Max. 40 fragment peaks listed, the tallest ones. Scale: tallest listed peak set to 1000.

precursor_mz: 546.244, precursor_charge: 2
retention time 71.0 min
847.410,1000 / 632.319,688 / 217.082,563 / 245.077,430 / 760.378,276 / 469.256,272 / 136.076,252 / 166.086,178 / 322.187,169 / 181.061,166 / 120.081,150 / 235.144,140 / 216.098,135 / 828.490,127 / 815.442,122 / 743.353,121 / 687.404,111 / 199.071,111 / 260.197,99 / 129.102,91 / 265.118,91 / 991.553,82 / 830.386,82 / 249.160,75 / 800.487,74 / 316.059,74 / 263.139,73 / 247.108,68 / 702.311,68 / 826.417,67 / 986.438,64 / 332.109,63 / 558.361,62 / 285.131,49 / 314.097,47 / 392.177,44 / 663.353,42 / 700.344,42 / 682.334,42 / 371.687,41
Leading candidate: DESQYFRF [firm, 98%]
Modifications: none; Monoisotopic mass: 1090.4720 Da; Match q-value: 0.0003; Organism: Homo sapiens; Neutral mass: 1090.473 Da; Order not fixed by the main ion series: D1-E2
Explained peaks:
120.081  immonium F
136.076  immonium Y
166.086  y1+
216.098  int. SQ
217.082  a2+
245.077  b2+
314.097  b3-H2O+
322.187  y2+
332.109  b3+
469.256  y3+
632.319  y4+
743.353  y5-NH3+
760.378  y5+
830.386  y6-NH3+
847.410  y6+

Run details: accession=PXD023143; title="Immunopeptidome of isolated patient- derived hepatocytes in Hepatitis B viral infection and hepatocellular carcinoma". This sample is of Homo sapiens origin. No digest: the peptides were measured without adding a protease. Acquisition details: instrument Orbitrap Fusion Lumos, fragmentation HCD.